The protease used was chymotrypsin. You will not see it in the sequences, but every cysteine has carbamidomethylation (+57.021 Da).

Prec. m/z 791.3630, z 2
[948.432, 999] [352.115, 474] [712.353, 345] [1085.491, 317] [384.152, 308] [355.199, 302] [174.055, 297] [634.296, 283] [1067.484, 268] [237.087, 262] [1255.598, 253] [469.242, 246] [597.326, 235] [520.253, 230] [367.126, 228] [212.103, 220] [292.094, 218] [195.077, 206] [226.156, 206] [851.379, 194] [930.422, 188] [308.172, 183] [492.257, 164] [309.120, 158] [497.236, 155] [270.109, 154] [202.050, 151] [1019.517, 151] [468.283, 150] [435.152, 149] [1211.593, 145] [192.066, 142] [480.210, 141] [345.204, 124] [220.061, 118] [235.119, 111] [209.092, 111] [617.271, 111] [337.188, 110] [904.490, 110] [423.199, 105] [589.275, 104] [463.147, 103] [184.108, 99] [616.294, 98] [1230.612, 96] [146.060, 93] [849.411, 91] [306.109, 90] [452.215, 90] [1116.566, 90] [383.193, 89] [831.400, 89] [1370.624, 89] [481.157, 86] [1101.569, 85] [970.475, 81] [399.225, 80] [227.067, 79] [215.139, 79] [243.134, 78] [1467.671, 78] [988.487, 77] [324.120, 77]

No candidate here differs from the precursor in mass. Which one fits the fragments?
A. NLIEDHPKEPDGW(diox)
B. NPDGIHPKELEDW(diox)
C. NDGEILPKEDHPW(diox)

B fits best. The matched b and y ions number 2 for A, 16 for B and 2 for C.

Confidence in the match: highly likely, 90%
Assignments: 184.108 a2, 195.077 b2-NH3, 212.103 b2, 215.139 int. EL-CO, 226.156 int. PK, 235.119 int. HP, 237.087 y1, 243.134 int. EL, 270.109 int. PDG, 308.172 int. GIH, 309.120 b3-H2O, 337.188 int. PKE-H2O, 352.115 y2, 355.199 int. PKE, 367.126 b4-NH3, 383.193 int. PDGI, 384.152 b4, 423.199 int. DGIH, 463.147 y3-H2O, 468.283 int. PKEL, 469.242 a5, 480.210 b5-NH3, 481.157 y3, 492.257 int. HPKE, 497.236 b5, 520.253 int. PDGIH, 597.326 int. PKELE, 617.271 b6-NH3, 634.296 b6, 712.353 int. PKELED, 851.379 y6, 930.422 y7-H2O, 948.432 y7, 970.475 b9-H2O, 988.487 b9, 1067.484 y8-H2O, 1085.491 y8, 1101.569 b10, 1230.612 b11, 1255.598 y10, 1370.624 y11, 1467.671 y12